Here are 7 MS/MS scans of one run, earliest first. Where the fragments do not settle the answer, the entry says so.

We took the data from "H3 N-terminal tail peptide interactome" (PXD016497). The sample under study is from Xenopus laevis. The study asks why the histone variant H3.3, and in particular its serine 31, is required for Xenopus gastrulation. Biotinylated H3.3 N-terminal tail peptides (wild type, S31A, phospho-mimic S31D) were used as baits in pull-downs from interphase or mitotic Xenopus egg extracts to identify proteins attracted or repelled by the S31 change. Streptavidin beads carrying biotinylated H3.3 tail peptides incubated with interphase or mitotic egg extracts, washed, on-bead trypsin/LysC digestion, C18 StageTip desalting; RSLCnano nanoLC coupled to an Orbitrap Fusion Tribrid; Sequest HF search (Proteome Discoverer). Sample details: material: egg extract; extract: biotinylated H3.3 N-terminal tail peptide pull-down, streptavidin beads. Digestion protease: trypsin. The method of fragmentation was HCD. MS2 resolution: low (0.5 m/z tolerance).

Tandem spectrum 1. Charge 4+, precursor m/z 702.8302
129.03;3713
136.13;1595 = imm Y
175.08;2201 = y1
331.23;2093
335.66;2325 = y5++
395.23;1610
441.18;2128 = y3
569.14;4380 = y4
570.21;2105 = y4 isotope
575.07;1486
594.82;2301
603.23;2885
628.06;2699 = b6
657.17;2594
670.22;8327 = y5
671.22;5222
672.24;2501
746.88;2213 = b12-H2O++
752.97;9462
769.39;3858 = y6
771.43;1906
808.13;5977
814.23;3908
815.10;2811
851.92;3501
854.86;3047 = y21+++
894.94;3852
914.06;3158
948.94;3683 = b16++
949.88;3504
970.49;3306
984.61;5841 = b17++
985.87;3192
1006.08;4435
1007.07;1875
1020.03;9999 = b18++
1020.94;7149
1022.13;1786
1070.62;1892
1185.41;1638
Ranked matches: {"SGTHNMYREYRDLTTAAAVTQCYR with an M+1 precursor": 0.90}
Modified residues: none | Theoretical neutral mass: 2806.2915 Da | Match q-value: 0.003

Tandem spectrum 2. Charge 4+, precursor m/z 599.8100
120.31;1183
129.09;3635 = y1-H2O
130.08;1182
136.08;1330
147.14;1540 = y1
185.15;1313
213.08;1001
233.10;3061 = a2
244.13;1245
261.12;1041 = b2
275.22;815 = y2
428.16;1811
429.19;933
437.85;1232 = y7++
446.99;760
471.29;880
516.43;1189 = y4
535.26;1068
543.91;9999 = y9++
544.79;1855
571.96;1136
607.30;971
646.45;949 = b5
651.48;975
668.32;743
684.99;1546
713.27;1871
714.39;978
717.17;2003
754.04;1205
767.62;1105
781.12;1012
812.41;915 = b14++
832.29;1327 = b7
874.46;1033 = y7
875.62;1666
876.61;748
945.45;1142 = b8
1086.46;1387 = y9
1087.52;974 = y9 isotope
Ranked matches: {"LFTFHADIC(triox)TLPDTEKQIKK": 0.85}
Modified residues: trioxidation on C9 | Theoretical neutral mass: 2395.2093 Da | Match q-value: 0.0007 | Taxon: Bos taurus

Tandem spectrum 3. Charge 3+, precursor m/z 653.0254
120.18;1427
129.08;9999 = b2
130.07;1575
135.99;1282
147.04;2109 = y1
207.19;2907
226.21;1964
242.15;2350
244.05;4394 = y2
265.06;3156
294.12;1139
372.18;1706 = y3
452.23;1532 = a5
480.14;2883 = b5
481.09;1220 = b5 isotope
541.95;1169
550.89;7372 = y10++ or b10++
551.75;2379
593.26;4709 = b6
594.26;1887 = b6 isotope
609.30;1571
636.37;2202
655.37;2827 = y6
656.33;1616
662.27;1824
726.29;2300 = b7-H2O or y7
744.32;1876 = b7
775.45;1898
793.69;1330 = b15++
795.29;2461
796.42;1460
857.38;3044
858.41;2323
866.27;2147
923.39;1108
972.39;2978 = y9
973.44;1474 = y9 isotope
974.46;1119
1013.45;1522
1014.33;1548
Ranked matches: {"AGTHILC(triox)IKDMAGLLKPK": 0.90}
Modified residues: trioxidation on C7 | Theoretical neutral mass: 1956.0536 Da | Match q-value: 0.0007

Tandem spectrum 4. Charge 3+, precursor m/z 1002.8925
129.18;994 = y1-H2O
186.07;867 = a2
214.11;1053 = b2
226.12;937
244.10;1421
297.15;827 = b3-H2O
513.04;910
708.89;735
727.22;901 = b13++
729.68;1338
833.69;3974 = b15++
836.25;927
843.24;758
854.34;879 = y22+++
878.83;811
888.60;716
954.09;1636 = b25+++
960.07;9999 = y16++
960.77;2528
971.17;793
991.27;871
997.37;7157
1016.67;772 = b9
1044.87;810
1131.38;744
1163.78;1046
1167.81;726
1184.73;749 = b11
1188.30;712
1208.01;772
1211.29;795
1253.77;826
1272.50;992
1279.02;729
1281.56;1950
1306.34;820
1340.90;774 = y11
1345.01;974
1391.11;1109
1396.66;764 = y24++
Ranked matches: {"NVTMPAVFRAPIRPDIVNFVHTNLRK with an M+1 precursor": 0.90}
Modified residues: none | Theoretical neutral mass: 3004.6545 Da | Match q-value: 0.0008 | Taxon: Xenopus laevis

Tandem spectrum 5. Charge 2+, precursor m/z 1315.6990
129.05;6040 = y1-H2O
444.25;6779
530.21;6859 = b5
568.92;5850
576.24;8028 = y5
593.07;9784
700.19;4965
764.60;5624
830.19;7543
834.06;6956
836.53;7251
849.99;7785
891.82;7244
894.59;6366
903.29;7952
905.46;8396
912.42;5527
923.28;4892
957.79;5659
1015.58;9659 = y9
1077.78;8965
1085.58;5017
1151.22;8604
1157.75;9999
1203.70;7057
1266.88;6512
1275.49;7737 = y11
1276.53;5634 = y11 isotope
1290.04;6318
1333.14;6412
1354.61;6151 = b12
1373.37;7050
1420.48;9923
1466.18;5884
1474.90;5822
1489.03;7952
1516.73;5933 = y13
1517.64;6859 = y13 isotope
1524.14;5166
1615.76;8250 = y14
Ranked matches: {"VTVETVFTHVLQPYPTQITQAEK with an M+1 precursor": 0.60}

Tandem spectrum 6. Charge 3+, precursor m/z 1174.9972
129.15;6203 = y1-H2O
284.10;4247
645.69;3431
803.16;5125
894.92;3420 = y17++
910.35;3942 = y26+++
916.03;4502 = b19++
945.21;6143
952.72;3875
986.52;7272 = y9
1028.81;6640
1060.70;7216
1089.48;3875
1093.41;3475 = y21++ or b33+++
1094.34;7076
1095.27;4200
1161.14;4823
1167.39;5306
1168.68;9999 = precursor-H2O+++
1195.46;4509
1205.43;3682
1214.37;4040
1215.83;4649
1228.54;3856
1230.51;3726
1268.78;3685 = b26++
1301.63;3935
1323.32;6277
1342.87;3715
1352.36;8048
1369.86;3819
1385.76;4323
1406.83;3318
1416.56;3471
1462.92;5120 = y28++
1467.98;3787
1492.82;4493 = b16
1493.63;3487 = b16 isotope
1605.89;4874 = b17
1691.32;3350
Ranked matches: {"IGGIGTVPVGRVETGVIKPGMVVTFAPVNVTTEVK with an M+1 precursor": 0.30, "IGGIGTVPVGRVETGVLKPGMVVTFAPVNVTTEVK with an M+1 precursor": 0.30}
The sequence fits with Ile and with Leu.

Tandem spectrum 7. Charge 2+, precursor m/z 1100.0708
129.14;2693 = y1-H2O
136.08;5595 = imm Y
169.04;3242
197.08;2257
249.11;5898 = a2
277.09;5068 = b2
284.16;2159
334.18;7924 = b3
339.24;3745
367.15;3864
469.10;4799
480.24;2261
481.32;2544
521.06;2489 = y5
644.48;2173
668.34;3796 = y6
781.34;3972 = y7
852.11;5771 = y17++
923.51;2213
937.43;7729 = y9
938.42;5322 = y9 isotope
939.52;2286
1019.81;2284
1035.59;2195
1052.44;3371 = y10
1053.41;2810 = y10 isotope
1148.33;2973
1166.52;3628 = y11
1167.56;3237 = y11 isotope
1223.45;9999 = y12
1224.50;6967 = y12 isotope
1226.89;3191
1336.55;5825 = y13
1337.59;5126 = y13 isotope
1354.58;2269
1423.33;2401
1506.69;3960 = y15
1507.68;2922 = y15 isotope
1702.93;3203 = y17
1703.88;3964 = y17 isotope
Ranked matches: {"IYGYPVGIIGNN(deam)GVLFSESAK": 0.90}
Modified residues: deamidation on N12 | Theoretical neutral mass: 2198.1259 Da | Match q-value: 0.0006